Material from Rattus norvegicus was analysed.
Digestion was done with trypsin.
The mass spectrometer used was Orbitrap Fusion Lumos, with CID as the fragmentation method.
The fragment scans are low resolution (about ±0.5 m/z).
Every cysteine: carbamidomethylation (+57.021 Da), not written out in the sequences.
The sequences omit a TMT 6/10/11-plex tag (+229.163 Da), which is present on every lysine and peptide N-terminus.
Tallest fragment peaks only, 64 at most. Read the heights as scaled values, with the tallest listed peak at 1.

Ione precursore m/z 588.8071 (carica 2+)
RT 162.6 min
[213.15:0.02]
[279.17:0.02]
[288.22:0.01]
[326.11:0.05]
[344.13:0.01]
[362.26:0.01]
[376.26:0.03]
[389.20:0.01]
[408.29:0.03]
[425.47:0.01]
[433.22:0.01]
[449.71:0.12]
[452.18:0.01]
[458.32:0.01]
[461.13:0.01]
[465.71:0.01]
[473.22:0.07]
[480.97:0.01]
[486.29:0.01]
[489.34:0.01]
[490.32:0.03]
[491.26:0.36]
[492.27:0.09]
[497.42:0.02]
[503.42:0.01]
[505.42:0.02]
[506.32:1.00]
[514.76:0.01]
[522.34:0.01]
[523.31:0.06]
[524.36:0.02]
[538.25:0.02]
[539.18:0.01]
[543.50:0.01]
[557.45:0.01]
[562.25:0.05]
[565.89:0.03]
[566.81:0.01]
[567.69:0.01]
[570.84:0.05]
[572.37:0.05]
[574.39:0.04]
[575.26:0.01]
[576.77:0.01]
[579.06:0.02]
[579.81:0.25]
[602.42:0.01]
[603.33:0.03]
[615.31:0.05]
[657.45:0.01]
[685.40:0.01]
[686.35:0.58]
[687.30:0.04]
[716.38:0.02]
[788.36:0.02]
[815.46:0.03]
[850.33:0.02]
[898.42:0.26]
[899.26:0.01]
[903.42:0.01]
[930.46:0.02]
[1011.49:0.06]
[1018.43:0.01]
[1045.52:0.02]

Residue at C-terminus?
Phenylalanine (F).

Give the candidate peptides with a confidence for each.
QQEAPDLF, 98%

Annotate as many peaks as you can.
ion	m/z
b4	686.35
y4	491.26
b6	898.42
precursor-18^2	579.81
y4 isotope	492.27
y4-18	473.22
b7	1011.49
y5	562.25
b3	615.31
b4 isotope	687.30
y3-18	376.26
b6 isotope	899.26

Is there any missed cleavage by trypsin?
Missed sites: 0.